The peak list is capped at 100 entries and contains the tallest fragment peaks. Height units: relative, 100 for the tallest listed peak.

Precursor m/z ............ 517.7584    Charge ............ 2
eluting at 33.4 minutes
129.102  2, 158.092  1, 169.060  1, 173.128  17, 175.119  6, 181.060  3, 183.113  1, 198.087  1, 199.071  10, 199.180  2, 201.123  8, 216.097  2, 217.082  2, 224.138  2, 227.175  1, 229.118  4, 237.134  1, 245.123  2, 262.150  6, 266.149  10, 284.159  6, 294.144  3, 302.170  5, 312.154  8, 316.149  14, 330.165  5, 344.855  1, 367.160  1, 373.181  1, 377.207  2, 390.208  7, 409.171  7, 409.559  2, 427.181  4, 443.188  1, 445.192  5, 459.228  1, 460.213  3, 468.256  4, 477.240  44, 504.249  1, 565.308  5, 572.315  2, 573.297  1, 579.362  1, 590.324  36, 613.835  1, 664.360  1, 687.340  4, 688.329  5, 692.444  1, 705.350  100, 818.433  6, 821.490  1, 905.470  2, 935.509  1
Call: (ac)-SSIDISQSR, probability 99%
Molecular formula: C41H71N13O18
Monoisotopic mass: 1033.5040 Da
Precursor mass error: -1.7 ppm
Intensity explained: 83%
From protein: Proline-rich protein 11 (PRR11, Q96HE9)
Location: 47-55
Order taken from the database: none
Interpreted peaks:
705.35,y6
477.24,y4
590.32,y5
173.13,SI-CO internal
316.15,SID internal
199.07,b2-H2O
201.12,SI internal
312.15,b3-H2O
390.21,y3
818.43,y7
175.12,y1
262.15,y2
445.19,b4
330.17,b3
688.33,y6-NH3
302.17,a3
229.12,ID internal
427.18,b4-H2O
687.34,y6-H2O
460.21,y4-NH3
245.12,y2-NH3
217.08,b2
572.32,y5-H2O
216.10,SQ internal
905.47,y8
573.30,y5-NH3
158.09,y1-NH3
373.18,y3-NH3
459.23,y4-H2O
198.09,SQ-H2O internal
183.11,SI-H2O internal

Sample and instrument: Species sampled: Homo sapiens. Fragmentation technique: HCD.